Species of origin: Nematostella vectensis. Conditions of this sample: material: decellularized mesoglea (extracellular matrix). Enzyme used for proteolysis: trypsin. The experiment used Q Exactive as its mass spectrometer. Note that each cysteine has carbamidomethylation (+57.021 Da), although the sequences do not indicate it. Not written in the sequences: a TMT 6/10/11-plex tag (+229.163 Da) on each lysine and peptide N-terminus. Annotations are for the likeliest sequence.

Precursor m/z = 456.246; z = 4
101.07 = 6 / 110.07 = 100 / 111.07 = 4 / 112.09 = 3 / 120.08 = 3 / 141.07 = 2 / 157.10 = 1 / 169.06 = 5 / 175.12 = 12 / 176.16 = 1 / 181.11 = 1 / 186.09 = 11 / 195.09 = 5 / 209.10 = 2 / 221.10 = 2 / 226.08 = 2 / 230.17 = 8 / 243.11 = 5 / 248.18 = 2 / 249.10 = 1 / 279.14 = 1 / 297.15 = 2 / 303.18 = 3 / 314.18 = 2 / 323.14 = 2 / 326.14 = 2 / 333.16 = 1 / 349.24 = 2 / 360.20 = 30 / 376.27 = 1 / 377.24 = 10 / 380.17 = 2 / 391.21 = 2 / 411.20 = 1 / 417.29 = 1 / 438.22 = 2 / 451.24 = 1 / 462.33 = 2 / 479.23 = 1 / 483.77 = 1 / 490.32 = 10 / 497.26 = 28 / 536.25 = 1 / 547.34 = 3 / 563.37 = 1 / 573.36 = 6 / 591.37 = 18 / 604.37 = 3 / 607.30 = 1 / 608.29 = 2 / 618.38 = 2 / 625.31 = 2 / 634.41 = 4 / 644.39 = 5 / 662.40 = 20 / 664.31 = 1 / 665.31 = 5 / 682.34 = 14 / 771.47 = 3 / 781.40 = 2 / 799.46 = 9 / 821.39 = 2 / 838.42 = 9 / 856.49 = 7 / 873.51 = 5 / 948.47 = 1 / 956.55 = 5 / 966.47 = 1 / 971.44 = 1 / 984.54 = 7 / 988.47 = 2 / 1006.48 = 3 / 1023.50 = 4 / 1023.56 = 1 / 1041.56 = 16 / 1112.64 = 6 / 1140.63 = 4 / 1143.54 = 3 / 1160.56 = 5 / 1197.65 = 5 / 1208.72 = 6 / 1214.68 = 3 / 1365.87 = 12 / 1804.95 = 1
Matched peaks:
ion	m/z
y1 +R	175.12
y2 +Q	303.18
y3 +G	360.20
y4 +H	497.26
y5 +Q	625.31
y6 +G	682.34
y7 +V	781.40
y7++	391.21
y8 +G	838.42
y9 +Q	966.47
y10 +G	1023.50
y11 +H	1160.56
y12+++ +A	411.20
b1 +F	377.24
b2 +L	490.32
b3 +T	591.37
b4 +A	662.40
b5 +H	799.46
b6 +G	856.49
b7 +Q	984.54
b8 +G	1041.56
b9 +V	1140.63
b10 +G	1197.65
y5-NH3	608.29
y6-NH3	665.31
y6-NH3++	333.16
y8-NH3	821.39
y10-NH3	1006.48
y11-NH3	1143.54
b3-H2O	573.36
b4-H2O	644.39
b7-H2O++	483.77
b8-H2O	1023.56
a1	349.24
a2	462.33
a3	563.37
a4	634.41
a5	771.47
a7	956.55
a9	1112.64
int. GV	157.10
int. AH-CO	181.11
int. GQ	186.09
int. HG	195.09
int. AH	209.10
int. GQG	243.11
int. HGQ	323.14
int. HGQG	380.17
imm Q	101.07
imm H	110.07
imm R-NH3	112.09
imm F	120.08
whole tag	230.17
imm H iso1	111.07
Sequences that fit:
#1 FLTAHGQGVGQHGQR | 99%
Chemical formula: C76[13C]4H125N26[15N]O22 | Calculated mass: 1820.9597 Da | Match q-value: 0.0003 | Source protein: Trafficking protein particle complex subunit 12 (NEMVEDRAFT_v1g122372, A7SL85) | Protein positions: 53-67 | Species: Nematostella vectensis | Observed mass: 1820.955 Da | Residues the ladder does not order: none